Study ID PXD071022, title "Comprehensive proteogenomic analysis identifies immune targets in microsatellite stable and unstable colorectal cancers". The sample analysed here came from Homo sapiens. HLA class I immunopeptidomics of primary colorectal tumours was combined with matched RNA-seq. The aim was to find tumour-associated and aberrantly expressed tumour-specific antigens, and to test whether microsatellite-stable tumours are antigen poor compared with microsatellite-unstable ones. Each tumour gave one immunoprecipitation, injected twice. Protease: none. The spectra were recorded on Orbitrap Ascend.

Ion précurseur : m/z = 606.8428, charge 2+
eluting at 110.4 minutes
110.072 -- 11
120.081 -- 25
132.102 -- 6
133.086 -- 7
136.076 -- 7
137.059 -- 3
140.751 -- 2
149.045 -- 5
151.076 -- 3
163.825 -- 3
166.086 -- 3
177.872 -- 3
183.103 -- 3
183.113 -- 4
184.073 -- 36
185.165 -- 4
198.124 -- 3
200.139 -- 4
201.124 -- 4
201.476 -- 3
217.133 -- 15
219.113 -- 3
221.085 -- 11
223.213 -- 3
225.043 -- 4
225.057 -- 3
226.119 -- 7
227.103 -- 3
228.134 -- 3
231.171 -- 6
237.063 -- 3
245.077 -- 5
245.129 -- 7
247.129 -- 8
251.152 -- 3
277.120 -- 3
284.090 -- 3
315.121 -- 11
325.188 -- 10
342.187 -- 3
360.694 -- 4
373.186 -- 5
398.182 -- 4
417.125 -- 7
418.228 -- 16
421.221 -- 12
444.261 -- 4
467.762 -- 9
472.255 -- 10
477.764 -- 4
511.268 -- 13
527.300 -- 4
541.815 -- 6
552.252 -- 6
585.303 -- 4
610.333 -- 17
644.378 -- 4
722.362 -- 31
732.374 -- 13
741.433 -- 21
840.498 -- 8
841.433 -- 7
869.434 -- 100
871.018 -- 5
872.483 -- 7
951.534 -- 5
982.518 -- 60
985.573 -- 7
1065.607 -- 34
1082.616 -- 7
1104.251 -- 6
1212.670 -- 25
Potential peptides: {"FPQVPYHLVL": "99%"}
Mods: none | Elemental formula: C61H89N13O13 | Bond coverage: 9 of 9 | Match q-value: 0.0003 | Organism: Homo sapiens | Order taken from the database: none
Peak annotations:
b7: 869.434
b8: 982.518
y9: 1065.607
internal PQVPYH: 722.362
imm(F): 120.081
y6: 741.433
internal PYHLV: 610.333
a2: 217.133
internal PYHL: 511.268
b6: 732.374
imm(H): 110.072
b4: 472.255
internal PQV: 325.188
y7: 840.498
a7: 841.433
internal PQ: 226.119
b2: 245.129
imm(Y): 136.076
y1: 132.102
y2: 231.171
b3: 373.186
y8-17: 951.534
internal PYH: 398.182
y5: 644.378
a4: 444.261
internal PQVPY: 585.303
internal QV-28: 200.139
internal PQ-28: 198.124
internal HL: 251.152
internal QV: 228.134